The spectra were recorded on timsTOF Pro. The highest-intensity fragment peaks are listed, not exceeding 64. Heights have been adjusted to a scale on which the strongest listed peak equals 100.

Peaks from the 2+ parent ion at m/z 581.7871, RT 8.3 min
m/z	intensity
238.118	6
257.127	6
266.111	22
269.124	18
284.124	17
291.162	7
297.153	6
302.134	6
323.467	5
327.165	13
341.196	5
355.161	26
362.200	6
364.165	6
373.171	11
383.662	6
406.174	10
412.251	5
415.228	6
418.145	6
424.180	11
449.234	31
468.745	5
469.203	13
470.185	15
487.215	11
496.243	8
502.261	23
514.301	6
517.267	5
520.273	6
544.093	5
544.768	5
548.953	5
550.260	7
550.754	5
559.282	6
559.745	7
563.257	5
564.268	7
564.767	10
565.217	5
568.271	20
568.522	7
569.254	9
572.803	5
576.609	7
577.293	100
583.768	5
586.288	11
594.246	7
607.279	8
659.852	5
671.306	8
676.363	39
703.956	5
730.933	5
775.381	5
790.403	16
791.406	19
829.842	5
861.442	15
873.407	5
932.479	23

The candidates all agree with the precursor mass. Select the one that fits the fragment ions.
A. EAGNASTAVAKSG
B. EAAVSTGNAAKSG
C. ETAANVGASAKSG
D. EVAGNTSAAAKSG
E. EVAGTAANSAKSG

C. Count the b and y ions that match: 3 for A, 4 for B, 14 for C, 3 for D and 4 for E.

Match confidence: 0.99
Labelled peaks:
* 291.162 = y3
* 362.200 = y4
* 449.234 = y5
* 520.273 = y6
* 577.293 = y7
* 676.363 = y8
* 790.403 = y9
* 861.442 = y10
* 932.479 = y11
* 517.267 = y12^2+
* 302.134 = b3
* 373.171 = b4
* 487.215 = b5
* 586.288 = b6
* 502.261 = y6-18
* 559.282 = y7-18
* 284.124 = b3-18
* 355.161 = b4-18
* 469.203 = b5-18
* 470.185 = b5-17
* 568.271 = b6-18
* 569.254 = b6-17
* 257.127 = internal AAN